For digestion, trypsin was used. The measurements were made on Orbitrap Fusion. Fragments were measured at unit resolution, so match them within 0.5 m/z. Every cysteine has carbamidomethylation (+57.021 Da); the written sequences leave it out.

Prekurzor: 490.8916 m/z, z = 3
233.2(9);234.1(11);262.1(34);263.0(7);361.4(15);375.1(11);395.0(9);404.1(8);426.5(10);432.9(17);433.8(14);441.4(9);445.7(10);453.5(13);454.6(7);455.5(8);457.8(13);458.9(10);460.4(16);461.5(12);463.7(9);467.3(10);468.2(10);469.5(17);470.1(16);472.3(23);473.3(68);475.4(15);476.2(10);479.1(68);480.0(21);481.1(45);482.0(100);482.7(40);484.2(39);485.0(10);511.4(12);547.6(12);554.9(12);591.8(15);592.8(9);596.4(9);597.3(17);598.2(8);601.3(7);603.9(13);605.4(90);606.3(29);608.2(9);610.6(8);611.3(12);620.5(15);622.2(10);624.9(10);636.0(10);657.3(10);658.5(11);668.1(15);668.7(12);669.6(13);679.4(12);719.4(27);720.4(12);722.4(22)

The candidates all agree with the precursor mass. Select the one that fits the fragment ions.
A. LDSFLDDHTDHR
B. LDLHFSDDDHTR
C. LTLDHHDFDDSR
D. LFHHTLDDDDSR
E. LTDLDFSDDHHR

D - LFHHTLDDDDSR. Counting the matched b and y ions gives 3 for A, 5 for B, 5 for C, 10 for D and 1 for E.

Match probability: 95%
What each peak is:
a2: 233.2
y2: 262.1
b10^2: 605.4
y11^2: 679.4
y6: 722.4